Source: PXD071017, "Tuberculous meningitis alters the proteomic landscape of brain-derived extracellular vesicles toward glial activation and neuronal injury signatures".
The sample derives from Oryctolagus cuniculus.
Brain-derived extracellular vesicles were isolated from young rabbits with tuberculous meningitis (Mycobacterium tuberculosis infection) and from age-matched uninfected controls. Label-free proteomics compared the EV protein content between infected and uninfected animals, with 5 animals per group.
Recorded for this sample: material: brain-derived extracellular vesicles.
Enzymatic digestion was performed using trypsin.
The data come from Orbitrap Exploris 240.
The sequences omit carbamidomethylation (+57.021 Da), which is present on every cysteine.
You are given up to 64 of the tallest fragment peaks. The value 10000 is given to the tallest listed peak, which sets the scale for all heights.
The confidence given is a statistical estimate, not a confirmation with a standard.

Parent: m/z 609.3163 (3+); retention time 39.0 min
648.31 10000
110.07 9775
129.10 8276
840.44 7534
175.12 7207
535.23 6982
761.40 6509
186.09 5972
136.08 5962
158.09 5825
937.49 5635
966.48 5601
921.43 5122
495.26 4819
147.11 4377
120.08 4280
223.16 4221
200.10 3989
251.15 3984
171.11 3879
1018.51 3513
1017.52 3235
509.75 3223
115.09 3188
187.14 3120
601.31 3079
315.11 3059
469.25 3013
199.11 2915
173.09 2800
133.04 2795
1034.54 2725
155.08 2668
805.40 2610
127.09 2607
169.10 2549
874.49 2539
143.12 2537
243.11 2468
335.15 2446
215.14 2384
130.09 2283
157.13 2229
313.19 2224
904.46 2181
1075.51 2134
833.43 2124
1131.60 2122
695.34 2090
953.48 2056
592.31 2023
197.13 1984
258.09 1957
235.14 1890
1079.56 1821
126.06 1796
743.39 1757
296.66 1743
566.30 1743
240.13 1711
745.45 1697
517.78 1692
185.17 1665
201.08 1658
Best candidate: AEPAPSAAPPPPAAPMPTR [90%]
PTMs: none
Monoisotopic mass: 1824.9193 Da
Mass error: +4.3 ppm
Share of listed intensity explained: 26%
Cleavages seen: 8 of 18
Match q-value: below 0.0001
Species: Oryctolagus cuniculus
Stretches of unproven order: A1-E2, P3-A8, P15-T18
Labelled peaks: 175.12 is y1; 601.31 is y5; 743.39 is y7; 840.44 is y8; 937.49 is y9; 469.25 is y9++; 1034.54 is y10; 517.78 is y10++; 1131.60 is y11; 566.30 is y11++; 201.08 is b2; 695.34 is b8; 158.09 is y1-NH3; 1017.52 is y10-NH3; 173.09 is a2; 240.13 is int AAP; 495.26 is int PAPSAA
Probably mixed in: AAGPCLLAECR (2+), giving 200.10 is b3; 335.15 is y2; 535.23 is y4; 648.31 is y5; 761.40 is y6; 921.43 is y7; 1075.51 is y9